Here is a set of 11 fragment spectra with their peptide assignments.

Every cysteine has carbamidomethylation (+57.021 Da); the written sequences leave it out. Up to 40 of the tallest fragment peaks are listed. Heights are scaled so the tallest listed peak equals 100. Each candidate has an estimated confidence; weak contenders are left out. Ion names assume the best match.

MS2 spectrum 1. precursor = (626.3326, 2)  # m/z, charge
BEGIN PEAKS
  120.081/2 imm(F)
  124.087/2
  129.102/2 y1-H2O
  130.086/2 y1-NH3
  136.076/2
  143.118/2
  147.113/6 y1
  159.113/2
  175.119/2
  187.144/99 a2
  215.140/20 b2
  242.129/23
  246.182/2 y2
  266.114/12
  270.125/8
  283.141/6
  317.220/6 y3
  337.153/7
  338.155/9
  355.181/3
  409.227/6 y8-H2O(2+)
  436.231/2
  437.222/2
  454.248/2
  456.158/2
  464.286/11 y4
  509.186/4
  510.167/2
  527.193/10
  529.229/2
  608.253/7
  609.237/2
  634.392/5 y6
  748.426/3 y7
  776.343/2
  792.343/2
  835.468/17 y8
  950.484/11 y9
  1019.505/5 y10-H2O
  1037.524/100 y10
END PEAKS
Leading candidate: TLSDSNGIFAVK (99%)
Modifications: none | Precursor error: -0.0 ppm | Species: Trichoplusia ni

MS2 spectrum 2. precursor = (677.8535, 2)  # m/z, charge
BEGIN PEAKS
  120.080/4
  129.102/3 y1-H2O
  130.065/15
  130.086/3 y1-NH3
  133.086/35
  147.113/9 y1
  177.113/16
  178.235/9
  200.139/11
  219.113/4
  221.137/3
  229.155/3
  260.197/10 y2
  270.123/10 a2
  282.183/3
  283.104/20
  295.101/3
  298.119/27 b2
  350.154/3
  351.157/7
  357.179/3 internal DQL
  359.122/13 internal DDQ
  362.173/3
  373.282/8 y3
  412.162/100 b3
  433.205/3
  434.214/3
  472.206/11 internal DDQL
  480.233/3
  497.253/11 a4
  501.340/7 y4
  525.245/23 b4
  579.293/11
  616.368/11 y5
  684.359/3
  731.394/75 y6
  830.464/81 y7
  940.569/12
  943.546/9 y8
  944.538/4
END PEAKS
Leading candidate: (-17.03)-QWNLVDDQLLK (99%)
Modifications: cyclisation to pyroglutamate on the N-terminus | Precursor error: -0.3 ppm

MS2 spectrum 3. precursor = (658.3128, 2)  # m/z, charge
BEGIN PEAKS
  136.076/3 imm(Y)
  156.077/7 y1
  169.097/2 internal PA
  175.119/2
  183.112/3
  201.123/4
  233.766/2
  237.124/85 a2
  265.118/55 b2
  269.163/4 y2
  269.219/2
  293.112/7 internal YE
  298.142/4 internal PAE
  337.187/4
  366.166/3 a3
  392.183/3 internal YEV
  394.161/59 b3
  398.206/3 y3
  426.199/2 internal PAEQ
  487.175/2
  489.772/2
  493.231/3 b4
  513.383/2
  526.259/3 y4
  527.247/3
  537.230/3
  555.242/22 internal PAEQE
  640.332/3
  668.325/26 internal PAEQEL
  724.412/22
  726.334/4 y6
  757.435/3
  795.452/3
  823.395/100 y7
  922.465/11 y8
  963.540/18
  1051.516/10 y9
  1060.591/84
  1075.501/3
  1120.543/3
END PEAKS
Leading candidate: TYEVPAEQELH (99%)
Modifications: none | Precursor error: +1.4 ppm | Species: Trichoplusia ni

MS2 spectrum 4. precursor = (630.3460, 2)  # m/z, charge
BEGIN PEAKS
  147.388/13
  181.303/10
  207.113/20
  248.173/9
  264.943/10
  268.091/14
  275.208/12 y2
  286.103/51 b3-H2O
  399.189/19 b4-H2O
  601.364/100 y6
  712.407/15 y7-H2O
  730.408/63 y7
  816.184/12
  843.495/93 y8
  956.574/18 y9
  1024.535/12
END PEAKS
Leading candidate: DSTLLEPSAAKK (90%)
Modifications: none | Precursor error: +0.4 ppm | Species: Trichoplusia ni

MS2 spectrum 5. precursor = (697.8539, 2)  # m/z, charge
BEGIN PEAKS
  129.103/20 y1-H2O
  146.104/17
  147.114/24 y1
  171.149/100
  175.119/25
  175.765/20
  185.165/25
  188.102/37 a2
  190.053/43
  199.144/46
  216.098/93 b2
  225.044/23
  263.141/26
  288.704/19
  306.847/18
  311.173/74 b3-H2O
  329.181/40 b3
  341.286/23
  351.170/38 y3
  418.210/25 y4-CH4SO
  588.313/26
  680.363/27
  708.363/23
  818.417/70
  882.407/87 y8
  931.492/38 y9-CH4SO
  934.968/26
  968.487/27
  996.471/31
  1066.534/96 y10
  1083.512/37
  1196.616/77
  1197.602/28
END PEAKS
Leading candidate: NTLALGTELMGM(+15.99)K (85%)
Modifications: oxidation on M12 | Precursor error: -0.9 ppm | Species: Trichoplusia ni

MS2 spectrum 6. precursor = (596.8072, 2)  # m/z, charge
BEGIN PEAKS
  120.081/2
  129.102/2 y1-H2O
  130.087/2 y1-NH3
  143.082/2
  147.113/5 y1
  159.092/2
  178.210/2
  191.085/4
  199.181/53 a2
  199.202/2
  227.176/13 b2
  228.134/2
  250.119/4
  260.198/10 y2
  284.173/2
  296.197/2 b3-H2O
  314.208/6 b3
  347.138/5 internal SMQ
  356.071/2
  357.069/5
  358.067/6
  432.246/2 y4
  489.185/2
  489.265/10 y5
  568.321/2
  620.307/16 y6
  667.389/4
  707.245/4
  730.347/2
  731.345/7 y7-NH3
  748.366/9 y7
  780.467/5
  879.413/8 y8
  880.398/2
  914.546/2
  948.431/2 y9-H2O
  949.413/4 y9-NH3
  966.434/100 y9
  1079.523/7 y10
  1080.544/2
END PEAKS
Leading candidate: LISMQMGGDLK (99%)
Modifications: none | Precursor error: +0.6 ppm

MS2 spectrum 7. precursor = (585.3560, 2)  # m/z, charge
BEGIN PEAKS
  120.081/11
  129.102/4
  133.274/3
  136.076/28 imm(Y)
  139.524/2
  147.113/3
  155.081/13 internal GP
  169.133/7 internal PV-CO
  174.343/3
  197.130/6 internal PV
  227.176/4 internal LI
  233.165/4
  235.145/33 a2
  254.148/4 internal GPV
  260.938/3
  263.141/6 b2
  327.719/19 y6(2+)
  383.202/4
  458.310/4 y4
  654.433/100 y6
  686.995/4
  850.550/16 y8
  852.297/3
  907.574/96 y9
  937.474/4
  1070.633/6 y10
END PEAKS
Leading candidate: VYGPVPVGLIR (99%)
Modifications: none | Precursor error: +0.5 ppm | Species: Trichoplusia ni

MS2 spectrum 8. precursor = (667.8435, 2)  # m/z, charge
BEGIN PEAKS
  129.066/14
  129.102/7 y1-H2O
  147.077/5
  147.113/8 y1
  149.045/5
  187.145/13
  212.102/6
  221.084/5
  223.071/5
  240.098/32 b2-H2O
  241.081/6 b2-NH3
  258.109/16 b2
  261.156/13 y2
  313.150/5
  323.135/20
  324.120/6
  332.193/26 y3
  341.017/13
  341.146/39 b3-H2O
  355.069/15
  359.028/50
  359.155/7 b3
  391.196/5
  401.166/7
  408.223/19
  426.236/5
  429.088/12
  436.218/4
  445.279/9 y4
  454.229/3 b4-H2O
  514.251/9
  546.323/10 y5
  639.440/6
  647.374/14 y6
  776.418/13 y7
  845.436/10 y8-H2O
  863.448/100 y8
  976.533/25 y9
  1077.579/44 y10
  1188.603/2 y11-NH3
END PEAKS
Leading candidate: EQTISETTIANK (99%)
Modifications: none | Precursor error: -0.1 ppm | Species: Trichoplusia ni

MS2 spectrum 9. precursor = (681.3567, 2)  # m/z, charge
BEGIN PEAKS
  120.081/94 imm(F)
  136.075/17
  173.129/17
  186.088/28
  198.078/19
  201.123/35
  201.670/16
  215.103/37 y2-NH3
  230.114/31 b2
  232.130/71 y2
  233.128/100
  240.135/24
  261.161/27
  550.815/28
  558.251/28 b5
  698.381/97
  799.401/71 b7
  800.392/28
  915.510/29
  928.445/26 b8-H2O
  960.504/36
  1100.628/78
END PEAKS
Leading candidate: TQEQAQLFLANV (90%)
Modifications: none | Precursor error: +0.1 ppm | Species: Trichoplusia ni

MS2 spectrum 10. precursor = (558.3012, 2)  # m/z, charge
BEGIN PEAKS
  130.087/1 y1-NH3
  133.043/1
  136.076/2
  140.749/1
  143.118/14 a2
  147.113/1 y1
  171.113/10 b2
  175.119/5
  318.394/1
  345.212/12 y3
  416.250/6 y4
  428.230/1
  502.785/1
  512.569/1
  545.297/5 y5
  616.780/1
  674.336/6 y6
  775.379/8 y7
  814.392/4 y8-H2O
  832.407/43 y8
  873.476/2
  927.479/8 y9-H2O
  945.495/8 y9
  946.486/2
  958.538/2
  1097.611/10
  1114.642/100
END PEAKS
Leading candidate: GLLGTEEAPTK (99%)
Modifications: none | Precursor error: +0.8 ppm

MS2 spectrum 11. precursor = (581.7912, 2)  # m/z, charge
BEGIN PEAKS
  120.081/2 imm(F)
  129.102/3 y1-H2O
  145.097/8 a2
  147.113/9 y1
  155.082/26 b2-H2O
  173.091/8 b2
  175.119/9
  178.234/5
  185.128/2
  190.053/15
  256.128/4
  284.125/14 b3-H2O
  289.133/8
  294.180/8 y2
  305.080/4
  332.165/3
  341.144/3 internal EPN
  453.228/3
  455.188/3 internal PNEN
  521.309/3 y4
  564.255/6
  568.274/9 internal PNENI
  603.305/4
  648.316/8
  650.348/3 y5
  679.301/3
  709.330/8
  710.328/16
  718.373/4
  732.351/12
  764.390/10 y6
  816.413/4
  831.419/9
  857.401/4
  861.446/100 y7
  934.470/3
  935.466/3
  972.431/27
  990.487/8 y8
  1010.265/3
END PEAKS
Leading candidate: ATEPNENIFK (99%)
Modifications: none | Precursor error: +1.1 ppm | Species: Trichoplusia ni

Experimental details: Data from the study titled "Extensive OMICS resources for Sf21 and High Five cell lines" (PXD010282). The study covers Spodoptera frugiperda and Trichoplusia ni. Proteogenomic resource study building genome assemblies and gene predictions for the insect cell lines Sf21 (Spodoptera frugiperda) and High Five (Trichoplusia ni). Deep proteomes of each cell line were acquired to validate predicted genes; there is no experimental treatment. Proteins were digested with trypsin. Processing: isotope clusters collapsed and converted to charge 1; other peaks left as measured.